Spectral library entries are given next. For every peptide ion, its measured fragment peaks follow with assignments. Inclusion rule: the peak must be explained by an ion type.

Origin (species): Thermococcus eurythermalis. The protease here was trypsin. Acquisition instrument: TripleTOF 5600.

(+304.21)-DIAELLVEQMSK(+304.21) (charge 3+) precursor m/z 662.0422
(229.116, 75) [internal VE]
(240.096, 130) [internal EQ-H2O]
(258.109, 50) [internal EQ]
(357.175, 44) [internal VEQ]
(420.233, 305) [b1]
(451.312, 142) [y1]
(533.323, 167) [b2]
(538.344, 390) [y2]
(576.367, 36) [a3]
(604.357, 34) [b3]
(669.385, 201) [y3]
(705.405, 75) [a4]
(733.401, 999) [b4]
(779.445, 30) [y4-H2O]
(780.434, 46) [y4-NH3]
(797.448, 68) [y4]
(846.486, 586) [b5]
(908.470, 52) [y5-H2O]
(926.498, 50) [y5]
(959.571, 286) [b6]
(1025.572, 28) [y6]
(1058.637, 83) [b7]
(1187.669, 40) [b8]
Probability correct: 0.99